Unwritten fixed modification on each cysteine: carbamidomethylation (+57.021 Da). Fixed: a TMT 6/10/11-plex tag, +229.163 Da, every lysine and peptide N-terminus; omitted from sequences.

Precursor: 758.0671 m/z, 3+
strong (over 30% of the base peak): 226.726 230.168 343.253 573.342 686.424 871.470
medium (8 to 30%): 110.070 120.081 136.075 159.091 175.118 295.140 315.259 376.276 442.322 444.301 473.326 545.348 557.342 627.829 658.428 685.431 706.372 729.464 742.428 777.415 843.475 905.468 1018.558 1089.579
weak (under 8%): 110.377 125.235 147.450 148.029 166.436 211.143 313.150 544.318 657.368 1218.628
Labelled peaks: [(175.12, "y1 +R"), (706.37, "y6"), (777.42, "y7 +A"), (905.47, "y8 +Q"), (1018.56, "y9 +L"), (1089.58, "y10 +A"), (343.25, "b1 +L"), (442.32, "b2 +V"), (557.34, "b3 +D"), (742.43, "b5 +QG"), (871.47, "b6 +E"), (315.26, "a1"), (843.48, "a6"), (295.14, "int. PSQ-H2O"), (313.15, "int. PSQ"), (230.17, "cleaved tag")]
Match: LVDQGEPSQALQAVVMAMR (prob. 99%)
Elemental formula: C94[13C]4H167N26[15N]O30S2 | Monoisotopic mass: 2271.1918 Da | Precursor mass error: -5.4 ppm | Cleavages seen: 11 of 18 | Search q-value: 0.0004 | Measured neutral mass: 2271.179 Da | Residues the ladder does not order: Q4-G5, P7-Q9, V14-M18

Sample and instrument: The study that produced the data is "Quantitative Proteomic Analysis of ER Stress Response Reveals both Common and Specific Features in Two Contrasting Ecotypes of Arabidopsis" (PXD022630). Sample species: Arabidopsis thaliana. Recorded for this sample: material: whole seedlings. Digestion: trypsin. Fragmentation was carried out by HCD, with Q Exactive as the instrument.